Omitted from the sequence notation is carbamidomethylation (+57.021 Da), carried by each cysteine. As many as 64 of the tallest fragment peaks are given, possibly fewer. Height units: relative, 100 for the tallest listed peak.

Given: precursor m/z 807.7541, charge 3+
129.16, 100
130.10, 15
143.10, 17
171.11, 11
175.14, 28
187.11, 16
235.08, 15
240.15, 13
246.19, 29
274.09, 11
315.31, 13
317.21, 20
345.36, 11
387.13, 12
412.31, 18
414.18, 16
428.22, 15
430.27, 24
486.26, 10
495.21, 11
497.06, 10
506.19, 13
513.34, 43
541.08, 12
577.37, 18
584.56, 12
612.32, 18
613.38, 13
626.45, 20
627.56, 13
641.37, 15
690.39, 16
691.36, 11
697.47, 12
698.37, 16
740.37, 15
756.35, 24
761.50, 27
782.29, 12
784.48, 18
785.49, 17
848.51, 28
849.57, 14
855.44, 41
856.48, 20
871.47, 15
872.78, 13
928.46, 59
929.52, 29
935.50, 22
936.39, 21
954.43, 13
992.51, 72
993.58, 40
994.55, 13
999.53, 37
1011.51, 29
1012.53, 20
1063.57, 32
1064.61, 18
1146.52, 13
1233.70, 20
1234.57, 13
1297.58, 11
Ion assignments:
175.14,y1+
187.11,a2+
246.19,y2+
315.31,a3+
317.21,y3+
412.31,y4-H2O+ or a4+
428.22,b9++
430.27,y4+
506.19,b11++
513.34,a5+
577.37,y5+
690.39,y6+
756.35,b8+
761.50,y7+
848.51,y8+
849.57,y8+ isotope
855.44,b9+
856.48,b9+ isotope
935.50,y9+
954.43,b10+
992.51,y10+
993.58,y10+ isotope
1011.51,b11+
1012.53,b11+ isotope
1063.57,y11+
1064.61,y11+ isotope
1297.58,y13+
Candidates, best first:
* DVKPTGSAVVGLSM[Oxidation]AGSSALM[Oxidation]LAAR [0.99]
PTMs: oxidation on M14 and oxidation on M21; Chemical formula: C101H177N29O35S2; Mass error: +0.1 ppm; Protein match: Esterase (MSMEI_6230, I7GFQ8); Position in protein: 159-183; Organism: Mycolicibacterium smegmatis; Order not fixed by the main ion series: D1-A8, S13-M14

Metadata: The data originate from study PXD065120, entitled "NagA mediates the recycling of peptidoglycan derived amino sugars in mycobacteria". Sample from Mycolicibacterium smegmatis. Conditions of this sample: material: whole cells; medium: Middlebrook 7H9; time: mid-exponential phase (OD600 0.8); genotype: nagA deletion mutant. Digestion: trypsin. Instrument of acquisition: Orbitrap Fusion. Fragment tolerance: 0.5 m/z.